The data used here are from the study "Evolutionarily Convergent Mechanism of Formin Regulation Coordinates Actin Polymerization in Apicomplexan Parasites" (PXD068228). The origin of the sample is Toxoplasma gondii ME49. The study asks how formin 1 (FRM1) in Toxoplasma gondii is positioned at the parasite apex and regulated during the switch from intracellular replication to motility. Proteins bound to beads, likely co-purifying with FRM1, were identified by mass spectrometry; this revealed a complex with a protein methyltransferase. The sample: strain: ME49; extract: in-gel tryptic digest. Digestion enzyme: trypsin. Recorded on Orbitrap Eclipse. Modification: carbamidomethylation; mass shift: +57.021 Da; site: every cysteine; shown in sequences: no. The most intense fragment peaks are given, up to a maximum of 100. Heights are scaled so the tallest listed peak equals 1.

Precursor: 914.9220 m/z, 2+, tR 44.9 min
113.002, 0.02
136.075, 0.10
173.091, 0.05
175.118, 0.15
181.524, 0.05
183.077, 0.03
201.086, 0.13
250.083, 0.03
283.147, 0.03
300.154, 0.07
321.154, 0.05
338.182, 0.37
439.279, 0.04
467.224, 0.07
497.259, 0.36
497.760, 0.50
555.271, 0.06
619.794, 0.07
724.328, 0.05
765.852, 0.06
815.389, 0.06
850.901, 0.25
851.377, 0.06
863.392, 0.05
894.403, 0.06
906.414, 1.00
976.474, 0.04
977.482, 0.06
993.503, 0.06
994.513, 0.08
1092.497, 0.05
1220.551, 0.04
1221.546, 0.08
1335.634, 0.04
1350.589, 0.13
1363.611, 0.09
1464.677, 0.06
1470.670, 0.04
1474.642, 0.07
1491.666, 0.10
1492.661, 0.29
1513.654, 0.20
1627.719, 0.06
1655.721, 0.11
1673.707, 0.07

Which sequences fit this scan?
EAVYEEDIRQEEYR (confidence 0.99)

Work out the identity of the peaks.
906.414	precursor-NH3²⁺
338.182	y2
497.259	y7²⁺
175.118	y1
201.086	b2
1491.666	b12
136.075	immonium Y
1474.642	b12-NH3
467.224	y3
300.154	b3
993.503	y7
863.392	y6-NH3
724.328	y5
321.154	y2-NH3
173.091	a2
1220.551	y9-NH3
976.474	y7-NH3
183.077	b2-H2O

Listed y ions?
y1, y2, y3, y5 and y7.

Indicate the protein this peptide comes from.
Uncharacterized protein (TGME49_217680, S8EUV4), residues 475 to 488.

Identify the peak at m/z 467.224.
The peak at m/z 467.224 comes from y3, that is, the last 3 residues (EYR), charge 1+.